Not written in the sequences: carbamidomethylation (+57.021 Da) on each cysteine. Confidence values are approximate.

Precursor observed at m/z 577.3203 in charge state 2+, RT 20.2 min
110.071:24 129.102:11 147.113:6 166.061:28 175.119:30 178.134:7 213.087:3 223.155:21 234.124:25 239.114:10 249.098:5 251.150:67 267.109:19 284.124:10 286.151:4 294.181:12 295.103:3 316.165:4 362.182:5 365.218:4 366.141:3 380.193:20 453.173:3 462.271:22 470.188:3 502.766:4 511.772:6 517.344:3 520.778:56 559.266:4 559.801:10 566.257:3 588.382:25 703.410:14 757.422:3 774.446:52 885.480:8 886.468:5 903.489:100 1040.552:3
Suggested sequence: LHEADATLKR
Confidence in the match: 0.99
PTMs: none; Elemental formula: C49H84N16O16; Theoretical neutral mass: 1152.6251 Da; Explained intensity: 74%; Backbone bonds with an ion: 7 of 9; Source protein: Golgin subfamily A member 5 (GOLGA5, Q8TBA6); Residues: 354-363; Precursor neutral mass: 1152.626 Da
Fragment matches: 110.071: imm H, 175.119: y1, 223.155: a2, 239.114: int. HE-28, 249.098: int. HE-18, 251.150: b2, 267.109: int. HE, 362.182: b3-18, 380.193: b3, 453.173: int. HEAD, 511.772: y9-18^2, 517.344: y4, 520.778: y9^2, 566.257: b5, 588.382: y5, 703.410: y6, 757.422: y7-17, 774.446: y7, 885.480: y8-18, 886.468: y8-17, 903.489: y8, 1040.552: y9

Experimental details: The analysed material came from Homo sapiens. The peptides come from proteins digested with trypsin. Fragment ions were generated by HCD.